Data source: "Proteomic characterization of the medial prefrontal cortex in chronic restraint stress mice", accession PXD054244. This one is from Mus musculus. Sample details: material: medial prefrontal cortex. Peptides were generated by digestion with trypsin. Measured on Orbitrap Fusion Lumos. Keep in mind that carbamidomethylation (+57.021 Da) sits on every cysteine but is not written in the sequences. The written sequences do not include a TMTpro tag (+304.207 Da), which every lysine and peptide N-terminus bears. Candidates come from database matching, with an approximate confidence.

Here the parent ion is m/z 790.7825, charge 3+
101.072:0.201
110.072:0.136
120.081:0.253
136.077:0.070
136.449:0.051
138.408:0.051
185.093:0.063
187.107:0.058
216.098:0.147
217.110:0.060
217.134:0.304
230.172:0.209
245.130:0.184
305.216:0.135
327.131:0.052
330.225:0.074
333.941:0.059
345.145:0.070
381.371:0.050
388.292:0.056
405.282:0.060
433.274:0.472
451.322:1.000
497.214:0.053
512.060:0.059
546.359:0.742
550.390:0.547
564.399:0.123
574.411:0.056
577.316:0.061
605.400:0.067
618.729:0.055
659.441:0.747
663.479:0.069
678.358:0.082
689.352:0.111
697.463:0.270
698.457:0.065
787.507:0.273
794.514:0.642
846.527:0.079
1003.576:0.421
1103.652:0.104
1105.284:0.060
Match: QLLQTDVSQGSDPFVK
Posterior probability: 99%
Chemical formula: C93[13C]14H174N22[15N]4O33; Error: +7.1 ppm; Intensity explained: 77%; Bond coverage: 9 of 15; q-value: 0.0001; Source protein: Synaptotagmin-17 (Syt17, Q920M7); Residues: 343-358; Measured neutral mass: 2369.326 Da; Residues the ladder does not order: T5-D6, V7-D12
Fragment assignments: 451.322 is y1 +K | 550.390 is y2 +V | 697.463 is y3 +F | 794.514 is y4 +P | 433.274 is b1 +Q | 546.359 is b2 +L | 659.441 is b3 +L | 787.507 is b4 +Q | 1003.576 is b6 +TD | 405.282 is a1 | 187.107 is VS internal | 216.098 is SQ internal | 217.134 is PF-CO internal | 245.130 is PF internal | 327.131 is QTD-H2O internal | 345.145 is QTD internal | 101.072 is imm. Q | 120.081 is imm. F | 305.216 is cleaved tag